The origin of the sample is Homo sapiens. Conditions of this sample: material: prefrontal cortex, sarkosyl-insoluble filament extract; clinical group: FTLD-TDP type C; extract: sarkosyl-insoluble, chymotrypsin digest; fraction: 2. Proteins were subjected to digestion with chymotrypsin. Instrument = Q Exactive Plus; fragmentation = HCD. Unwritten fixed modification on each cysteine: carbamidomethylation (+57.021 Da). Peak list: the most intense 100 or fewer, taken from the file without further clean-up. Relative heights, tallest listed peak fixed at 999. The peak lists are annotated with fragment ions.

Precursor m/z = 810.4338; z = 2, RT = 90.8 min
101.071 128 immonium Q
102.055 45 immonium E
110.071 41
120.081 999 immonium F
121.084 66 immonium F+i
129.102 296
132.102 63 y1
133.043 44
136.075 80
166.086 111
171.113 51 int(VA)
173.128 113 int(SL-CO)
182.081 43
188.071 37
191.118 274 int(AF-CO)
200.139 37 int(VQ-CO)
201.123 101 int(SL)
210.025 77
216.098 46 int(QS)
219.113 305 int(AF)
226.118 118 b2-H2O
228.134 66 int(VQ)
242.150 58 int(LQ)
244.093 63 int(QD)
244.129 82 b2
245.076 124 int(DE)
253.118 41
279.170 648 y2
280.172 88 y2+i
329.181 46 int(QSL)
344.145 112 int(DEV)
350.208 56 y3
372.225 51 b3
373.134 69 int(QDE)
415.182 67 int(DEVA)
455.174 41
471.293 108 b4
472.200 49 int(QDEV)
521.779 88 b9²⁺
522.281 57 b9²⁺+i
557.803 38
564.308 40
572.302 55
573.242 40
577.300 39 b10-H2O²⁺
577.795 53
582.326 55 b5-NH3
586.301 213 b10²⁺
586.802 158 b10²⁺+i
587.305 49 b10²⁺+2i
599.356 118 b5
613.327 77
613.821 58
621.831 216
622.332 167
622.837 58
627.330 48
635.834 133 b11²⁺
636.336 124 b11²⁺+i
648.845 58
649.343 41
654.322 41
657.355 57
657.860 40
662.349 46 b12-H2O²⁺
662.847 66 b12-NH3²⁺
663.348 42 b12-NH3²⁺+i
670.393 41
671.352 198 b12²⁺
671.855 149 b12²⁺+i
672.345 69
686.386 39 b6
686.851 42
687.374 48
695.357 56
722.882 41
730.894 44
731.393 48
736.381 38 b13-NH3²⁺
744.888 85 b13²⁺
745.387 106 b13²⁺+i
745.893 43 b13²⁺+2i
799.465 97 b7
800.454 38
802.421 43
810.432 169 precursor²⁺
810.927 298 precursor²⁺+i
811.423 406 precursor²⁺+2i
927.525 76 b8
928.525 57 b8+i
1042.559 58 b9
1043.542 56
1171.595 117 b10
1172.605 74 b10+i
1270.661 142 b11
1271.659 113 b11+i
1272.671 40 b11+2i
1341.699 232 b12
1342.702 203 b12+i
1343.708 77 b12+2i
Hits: {"DKKVQSLQDEVAFL": "99%"}
Modifications: none; Elemental formula: C72H118N18O24; Precursor mass error: -2.2 ppm; Intensity explained: 77%; Protein: Neurofilament medium polypeptide (NEFM, P07197); Organism: Homo sapiens; Precursor neutral mass: 1618.853 Da; Stretches of unproven order: D1-K2